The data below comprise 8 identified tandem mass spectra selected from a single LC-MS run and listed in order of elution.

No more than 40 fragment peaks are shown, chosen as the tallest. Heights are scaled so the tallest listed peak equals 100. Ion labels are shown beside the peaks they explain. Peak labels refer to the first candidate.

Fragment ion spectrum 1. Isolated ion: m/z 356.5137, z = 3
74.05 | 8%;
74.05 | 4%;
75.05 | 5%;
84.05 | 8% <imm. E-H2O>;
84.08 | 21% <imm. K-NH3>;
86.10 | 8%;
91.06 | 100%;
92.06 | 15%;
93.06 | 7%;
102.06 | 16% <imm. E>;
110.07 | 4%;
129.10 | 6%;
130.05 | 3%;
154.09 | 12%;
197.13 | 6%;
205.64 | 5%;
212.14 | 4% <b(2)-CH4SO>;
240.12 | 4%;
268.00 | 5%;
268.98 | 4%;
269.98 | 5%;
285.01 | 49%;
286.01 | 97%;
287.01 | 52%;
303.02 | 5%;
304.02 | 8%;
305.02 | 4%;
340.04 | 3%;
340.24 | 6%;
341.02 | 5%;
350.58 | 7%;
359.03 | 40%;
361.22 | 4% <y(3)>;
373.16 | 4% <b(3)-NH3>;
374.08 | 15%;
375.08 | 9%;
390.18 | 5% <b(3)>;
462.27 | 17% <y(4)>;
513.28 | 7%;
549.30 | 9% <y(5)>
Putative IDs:
* KM[Oxidation]NESTRSV: 90%
Modifications: oxidation on M2 | Molecular formula: C41H74N14O17S | Calculated mass: 1066.5077 Da | Bond coverage: 4 of 8 | Order not shown by the fragments: K1-N3, R7-V9

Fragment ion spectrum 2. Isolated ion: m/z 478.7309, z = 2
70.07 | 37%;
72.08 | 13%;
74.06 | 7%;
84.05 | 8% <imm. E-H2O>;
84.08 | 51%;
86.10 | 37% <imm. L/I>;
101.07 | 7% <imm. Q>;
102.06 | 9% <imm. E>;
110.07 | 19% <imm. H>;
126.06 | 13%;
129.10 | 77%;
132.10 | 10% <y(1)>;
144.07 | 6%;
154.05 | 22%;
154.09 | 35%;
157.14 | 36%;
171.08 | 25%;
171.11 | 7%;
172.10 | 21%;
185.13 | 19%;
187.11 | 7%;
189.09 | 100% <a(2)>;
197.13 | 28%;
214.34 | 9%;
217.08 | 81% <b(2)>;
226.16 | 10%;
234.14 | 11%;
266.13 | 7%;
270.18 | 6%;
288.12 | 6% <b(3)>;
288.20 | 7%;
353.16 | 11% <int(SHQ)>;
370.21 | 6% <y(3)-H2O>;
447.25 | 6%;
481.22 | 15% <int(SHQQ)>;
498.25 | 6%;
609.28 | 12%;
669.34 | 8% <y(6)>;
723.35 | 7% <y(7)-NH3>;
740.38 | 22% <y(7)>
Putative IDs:
* SEAGSHQQL: 90%
Modifications: none | Molecular formula: C38H61N13O16 | Calculated mass: 955.4359 Da | Bond coverage: 3 of 8 | Order not shown by the fragments: S1-E2, G4-Q8

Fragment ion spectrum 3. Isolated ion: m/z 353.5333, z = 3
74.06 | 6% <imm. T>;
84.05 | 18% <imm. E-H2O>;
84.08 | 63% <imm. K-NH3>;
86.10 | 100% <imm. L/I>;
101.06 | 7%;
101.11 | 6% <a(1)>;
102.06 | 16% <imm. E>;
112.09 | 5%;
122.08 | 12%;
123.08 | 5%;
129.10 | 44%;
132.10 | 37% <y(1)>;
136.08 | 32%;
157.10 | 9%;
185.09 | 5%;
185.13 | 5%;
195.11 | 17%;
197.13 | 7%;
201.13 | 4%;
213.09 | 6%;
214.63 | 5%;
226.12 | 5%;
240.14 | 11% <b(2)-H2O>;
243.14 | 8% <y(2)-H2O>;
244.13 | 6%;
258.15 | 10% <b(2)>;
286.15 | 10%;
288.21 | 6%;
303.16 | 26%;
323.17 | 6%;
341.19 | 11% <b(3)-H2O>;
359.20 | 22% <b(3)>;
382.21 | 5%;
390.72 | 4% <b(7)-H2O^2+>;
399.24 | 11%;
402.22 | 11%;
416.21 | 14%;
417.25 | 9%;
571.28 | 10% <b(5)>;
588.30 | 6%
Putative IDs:
* KETPDKVEL: 99%
Modifications: none | Molecular formula: C46H79N11O17 | Calculated mass: 1057.5655 Da | Bond coverage: 4 of 8 | Order not shown by the fragments: K1-E2, P4-D5, K6-E8

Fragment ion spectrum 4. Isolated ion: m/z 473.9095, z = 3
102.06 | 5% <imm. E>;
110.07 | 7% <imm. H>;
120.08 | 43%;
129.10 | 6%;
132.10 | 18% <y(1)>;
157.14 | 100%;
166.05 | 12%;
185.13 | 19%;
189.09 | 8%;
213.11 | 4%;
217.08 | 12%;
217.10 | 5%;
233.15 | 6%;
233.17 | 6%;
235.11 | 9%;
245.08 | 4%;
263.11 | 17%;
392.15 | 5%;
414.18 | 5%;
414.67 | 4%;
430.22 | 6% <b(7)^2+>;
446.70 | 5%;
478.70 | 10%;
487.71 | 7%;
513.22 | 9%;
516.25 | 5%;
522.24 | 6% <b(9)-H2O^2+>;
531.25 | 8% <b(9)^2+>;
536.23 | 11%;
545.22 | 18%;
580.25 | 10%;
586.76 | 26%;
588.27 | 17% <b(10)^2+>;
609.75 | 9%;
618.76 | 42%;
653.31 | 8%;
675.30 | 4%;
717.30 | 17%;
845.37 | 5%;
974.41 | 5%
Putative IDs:
* REHLGHESDNLL: 90%
Modifications: none | Molecular formula: C59H94N20O21 | Calculated mass: 1418.6902 Da | Bond coverage: 4 of 11 | Order not shown by the fragments: R1-E7, S8-D9

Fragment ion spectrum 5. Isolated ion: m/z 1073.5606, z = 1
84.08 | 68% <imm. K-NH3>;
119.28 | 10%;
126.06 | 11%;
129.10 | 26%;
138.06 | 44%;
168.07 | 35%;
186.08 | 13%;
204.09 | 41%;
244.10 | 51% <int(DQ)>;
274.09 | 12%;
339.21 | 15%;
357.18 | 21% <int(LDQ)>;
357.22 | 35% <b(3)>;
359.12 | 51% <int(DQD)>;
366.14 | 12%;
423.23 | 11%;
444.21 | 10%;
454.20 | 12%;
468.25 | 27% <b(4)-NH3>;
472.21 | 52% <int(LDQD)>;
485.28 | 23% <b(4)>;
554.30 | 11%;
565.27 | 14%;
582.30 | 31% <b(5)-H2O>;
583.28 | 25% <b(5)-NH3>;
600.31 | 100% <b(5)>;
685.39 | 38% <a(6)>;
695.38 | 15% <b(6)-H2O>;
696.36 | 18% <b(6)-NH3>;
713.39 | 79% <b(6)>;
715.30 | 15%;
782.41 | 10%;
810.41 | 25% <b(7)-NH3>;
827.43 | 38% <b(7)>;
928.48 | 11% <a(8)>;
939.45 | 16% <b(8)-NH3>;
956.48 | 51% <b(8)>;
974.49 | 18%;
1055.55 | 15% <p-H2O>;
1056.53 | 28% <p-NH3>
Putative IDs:
* KLDQDLNEV: 99%
Modifications: none | Molecular formula: C45H76N12O18 | Calculated mass: 1072.5401 Da | Bond coverage: 6 of 8 | Order not shown by the fragments: K1-D3

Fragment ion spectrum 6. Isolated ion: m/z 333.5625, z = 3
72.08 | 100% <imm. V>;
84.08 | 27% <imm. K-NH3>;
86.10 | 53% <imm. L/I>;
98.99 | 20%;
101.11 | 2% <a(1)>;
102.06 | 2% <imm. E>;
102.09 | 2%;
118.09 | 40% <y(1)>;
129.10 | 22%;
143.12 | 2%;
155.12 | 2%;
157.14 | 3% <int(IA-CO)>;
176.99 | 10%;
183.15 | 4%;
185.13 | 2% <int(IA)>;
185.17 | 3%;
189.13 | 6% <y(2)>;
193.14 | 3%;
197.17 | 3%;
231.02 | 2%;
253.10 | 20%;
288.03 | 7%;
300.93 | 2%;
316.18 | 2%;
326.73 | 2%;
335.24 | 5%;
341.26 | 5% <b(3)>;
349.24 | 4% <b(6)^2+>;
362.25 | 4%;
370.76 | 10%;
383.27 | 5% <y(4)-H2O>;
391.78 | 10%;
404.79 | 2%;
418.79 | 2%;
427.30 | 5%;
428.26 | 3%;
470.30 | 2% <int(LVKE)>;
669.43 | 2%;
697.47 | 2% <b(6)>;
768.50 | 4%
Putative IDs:
* KLVKEVIAV: 98%
Modifications: none | Molecular formula: C47H87N11O12 | Calculated mass: 997.6536 Da | Bond coverage: 4 of 8 | Order not shown by the fragments: K1-V3, K4-V6

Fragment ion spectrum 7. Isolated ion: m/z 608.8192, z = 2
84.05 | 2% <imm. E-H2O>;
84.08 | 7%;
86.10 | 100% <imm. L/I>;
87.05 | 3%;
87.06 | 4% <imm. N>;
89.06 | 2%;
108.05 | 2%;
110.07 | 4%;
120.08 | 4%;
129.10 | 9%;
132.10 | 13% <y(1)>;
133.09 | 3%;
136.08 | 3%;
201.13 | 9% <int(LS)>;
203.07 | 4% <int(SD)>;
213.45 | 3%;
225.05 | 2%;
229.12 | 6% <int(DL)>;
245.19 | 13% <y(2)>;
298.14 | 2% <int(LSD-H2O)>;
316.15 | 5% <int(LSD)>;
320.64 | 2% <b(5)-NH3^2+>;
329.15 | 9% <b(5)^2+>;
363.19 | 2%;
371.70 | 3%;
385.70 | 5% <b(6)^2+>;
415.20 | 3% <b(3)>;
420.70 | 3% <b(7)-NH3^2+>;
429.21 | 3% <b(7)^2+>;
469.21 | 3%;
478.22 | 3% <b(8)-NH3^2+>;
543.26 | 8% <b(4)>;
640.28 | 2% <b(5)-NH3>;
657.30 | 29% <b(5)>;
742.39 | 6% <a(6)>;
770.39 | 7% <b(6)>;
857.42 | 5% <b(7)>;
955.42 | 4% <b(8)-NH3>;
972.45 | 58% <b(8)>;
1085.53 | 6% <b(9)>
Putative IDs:
* REEQNLSDLL: 99%
Modifications: none | Molecular formula: C50H85N15O20 | Calculated mass: 1215.6095 Da | Bond coverage: 7 of 9 | Order not shown by the fragments: R1-E3

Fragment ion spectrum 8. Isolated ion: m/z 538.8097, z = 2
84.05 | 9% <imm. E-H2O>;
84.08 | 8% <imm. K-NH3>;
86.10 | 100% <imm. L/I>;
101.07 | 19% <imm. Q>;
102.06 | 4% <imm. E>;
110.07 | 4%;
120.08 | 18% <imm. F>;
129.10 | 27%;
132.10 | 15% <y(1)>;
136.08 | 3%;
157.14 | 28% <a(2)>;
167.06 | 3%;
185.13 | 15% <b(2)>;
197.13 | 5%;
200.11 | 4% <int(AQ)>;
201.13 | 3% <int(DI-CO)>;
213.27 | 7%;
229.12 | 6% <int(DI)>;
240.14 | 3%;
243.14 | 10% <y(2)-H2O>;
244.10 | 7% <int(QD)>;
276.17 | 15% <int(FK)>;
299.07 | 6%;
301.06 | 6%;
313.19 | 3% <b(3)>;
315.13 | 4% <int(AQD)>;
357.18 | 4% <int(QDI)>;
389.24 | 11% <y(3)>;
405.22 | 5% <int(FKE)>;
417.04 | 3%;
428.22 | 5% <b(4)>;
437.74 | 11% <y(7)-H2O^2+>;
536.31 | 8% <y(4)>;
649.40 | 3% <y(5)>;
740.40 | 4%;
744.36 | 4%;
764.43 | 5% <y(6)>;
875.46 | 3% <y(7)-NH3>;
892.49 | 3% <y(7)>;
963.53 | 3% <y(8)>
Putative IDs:
* LAQDIFKEL: 99%
Modifications: none | Molecular formula: C50H81N11O15 | Calculated mass: 1075.5914 Da | Bond coverage: 7 of 8 | Order not shown by the fragments: K7-E8

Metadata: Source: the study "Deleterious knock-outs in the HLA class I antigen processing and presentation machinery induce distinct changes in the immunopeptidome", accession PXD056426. The sample material stems from Homo sapiens. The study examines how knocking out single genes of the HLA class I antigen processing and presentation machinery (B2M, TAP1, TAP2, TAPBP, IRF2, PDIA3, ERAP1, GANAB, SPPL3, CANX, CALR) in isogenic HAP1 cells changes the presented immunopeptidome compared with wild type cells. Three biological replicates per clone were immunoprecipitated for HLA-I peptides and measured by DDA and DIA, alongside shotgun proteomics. Experimental condition: strain: HAP1; material: cultured cells; extract: HLA class I immunopeptides (W6/32 immunoprecipitation). No digest: the peptides were measured without adding a protease. The mass spectrometer used was Q Exactive HF, with HCD as the fragmentation method.